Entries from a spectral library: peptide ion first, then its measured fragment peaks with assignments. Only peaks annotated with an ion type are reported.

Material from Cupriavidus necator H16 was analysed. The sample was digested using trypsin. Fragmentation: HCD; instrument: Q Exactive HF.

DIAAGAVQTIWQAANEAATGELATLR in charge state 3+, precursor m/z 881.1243
mass=200.103, height=11 "internal-QA"
mass=201.124, height=61 "a2"
mass=228.134, height=11 "internal-VQ"
mass=229.118, height=54 "b2"
mass=244.093, height=19 "internal-NE"
mass=271.140, height=9 "internal-QAA"
mass=288.203, height=10 "y2"
mass=299.171, height=10 "internal-AVQ"
mass=300.155, height=62 "b3"
mass=315.129, height=19 "internal-ANE"
mass=315.146, height=16 "internal-WQ"
mass=371.192, height=20 "b4"
mass=389.251, height=26 "y3"
mass=401.215, height=12 "internal-TIW"
mass=428.212, height=15 "b5"
mass=460.288, height=23 "y4"
mass=471.257, height=13 "a6"
mass=499.251, height=41 "b6"
mass=570.326, height=8 "a7"
mass=573.372, height=22 "y5"
mass=598.320, height=28 "b7"
mass=702.411, height=16 "y6"
mass=726.379, height=8 "b8"
mass=759.436, height=81 "y7"
mass=809.419, height=12 "b9-18"
mass=827.432, height=18 "b9"
mass=860.484, height=91 "y8"
mass=922.501, height=19 "b10-18"
mass=931.521, height=100 "y9"
mass=940.504, height=18 "b10"
mass=1002.558, height=80 "y10"
mass=1113.594, height=8 "y11-18"
mass=1131.604, height=35 "y11"
mass=1245.645, height=50 "y12"
mass=1299.657, height=10 "y13-17"
mass=1316.681, height=30 "y13"
mass=1370.692, height=11 "y14-17"
mass=1387.719, height=35 "y14"
mass=1515.780, height=14 "y15"
mass=1701.859, height=20 "y16"
Match confidence: 99%

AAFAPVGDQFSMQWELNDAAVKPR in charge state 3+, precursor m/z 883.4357
mass=191.118, height=7 "internal-AF-28"
mass=197.129, height=8 "internal-PV"
mass=219.113, height=9 "internal-AF"
mass=272.172, height=29 "y2"
mass=290.150, height=94 "b3"
mass=301.114, height=3 "internal-GDQ"
mass=316.165, height=5 "internal-FAP"
mass=333.192, height=12 "a4"
mass=361.187, height=19 "b4"
mass=369.177, height=12 "internal-PVGD"
mass=400.267, height=26 "y3"
mass=458.240, height=4 "b5"
mass=492.284, height=4 "y9^2"
mass=497.235, height=6 "internal-PVGDQ"
mass=499.335, height=9 "y4"
mass=570.372, height=12 "y5"
mass=641.409, height=25 "y6"
mass=644.304, height=7 "internal-PVGDQF"
mass=756.436, height=11 "y7"
mass=779.395, height=3 "y13^2"
mass=787.058, height=5 "y21^3"
mass=822.913, height=5 "y14^2"
mass=870.480, height=24 "y8"
mass=896.448, height=7 "y15^2"
mass=951.966, height=4 "y16-17^2"
mass=960.474, height=9 "y16^2"
mass=983.564, height=25 "y9"
mass=1017.982, height=4 "y17^2"
mass=1037.992, height=3 "y18-17^2"
mass=1046.500, height=33 "y18^2"
mass=1096.033, height=13 "y19^2"
mass=1112.607, height=22 "y10"
mass=1135.556, height=5 "y20-18^2"
mass=1136.053, height=13 "y20-17^2"
mass=1144.561, height=100 "y20^2"
mass=1180.076, height=11 "y21^2"
mass=1180.581, height=17 "y21^2 isotope"
mass=1253.616, height=3 "y22^2"
mass=1298.687, height=22 "y11"
mass=1409.724, height=5 "y12-17"
mass=1426.745, height=13 "y12"
mass=1557.784, height=8 "y13"
mass=1644.816, height=12 "y14"
mass=1648.717, height=3 "b15-17"
mass=1791.890, height=6 "y15"
Match confidence: 99%